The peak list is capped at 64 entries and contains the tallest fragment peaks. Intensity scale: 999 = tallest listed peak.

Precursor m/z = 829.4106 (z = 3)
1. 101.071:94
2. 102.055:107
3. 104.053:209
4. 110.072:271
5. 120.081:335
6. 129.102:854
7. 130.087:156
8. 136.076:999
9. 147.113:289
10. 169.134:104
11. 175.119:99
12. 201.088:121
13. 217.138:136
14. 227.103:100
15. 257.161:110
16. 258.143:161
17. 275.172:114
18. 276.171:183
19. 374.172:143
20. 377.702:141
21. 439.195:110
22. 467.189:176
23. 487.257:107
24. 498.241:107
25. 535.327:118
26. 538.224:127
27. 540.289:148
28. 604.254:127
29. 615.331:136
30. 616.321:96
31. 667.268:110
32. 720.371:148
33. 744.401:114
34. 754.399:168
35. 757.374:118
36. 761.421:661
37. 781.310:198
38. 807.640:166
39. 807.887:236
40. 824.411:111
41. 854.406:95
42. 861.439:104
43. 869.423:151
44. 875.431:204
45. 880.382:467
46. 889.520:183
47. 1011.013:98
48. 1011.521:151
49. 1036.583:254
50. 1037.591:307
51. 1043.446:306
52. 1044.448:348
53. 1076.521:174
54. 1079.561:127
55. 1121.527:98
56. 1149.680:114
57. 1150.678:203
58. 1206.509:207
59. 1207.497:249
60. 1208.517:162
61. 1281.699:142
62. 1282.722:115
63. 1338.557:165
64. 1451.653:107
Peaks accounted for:
101.071	imm Q
102.055	imm E
104.053	imm M
110.072	imm H
120.081	imm F
129.102	y(1)-H2O
130.087	y(1)-NH3
136.076	imm Y
147.113	y(1)
201.088	b(2)
227.103	int PE
257.161	y(2)-H2O
258.143	y(2)-NH3
275.172	y(2)
276.171	int FK
374.172	int PEF
439.195	a(4)
467.189	b(4)
487.257	int PEFL
535.327	y(4)
538.224	b(5)
667.268	b(6)
744.401	y(6)-NH3
761.421	y(6)
781.310	b(7)
854.406	b(14)-H2O^2+
880.382	b(8)
889.520	y(7)
1036.583	y(8)
1037.591	y(8) isotope
1043.446	b(9)
1044.448	b(9) isotope
1149.680	y(9)
1206.509	b(10)
Candidate sequences:
- AEEHAENVYYMLFKPEFLQK [0.99]
Precursor mass error: +4.5 ppm
Explained intensity: 66%
Bond coverage: 15 of 19
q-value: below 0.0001
Precursor neutral mass: 2485.210 Da

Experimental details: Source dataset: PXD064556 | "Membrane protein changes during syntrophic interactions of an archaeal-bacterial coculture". Species in the dataset: Nitratidesulfovibrio vulgaris str. Hildenborough and Methanococcus maripaludis S2. Sample conditions: treatment: monoculture; material: whole cells; medium: CCMA medium, anaerobic, 37 °C; time: stationary phase. Proteins were digested with trypsin. The measurements used Orbitrap Exploris 480 as the mass spectrometer and HCD for fragmentation.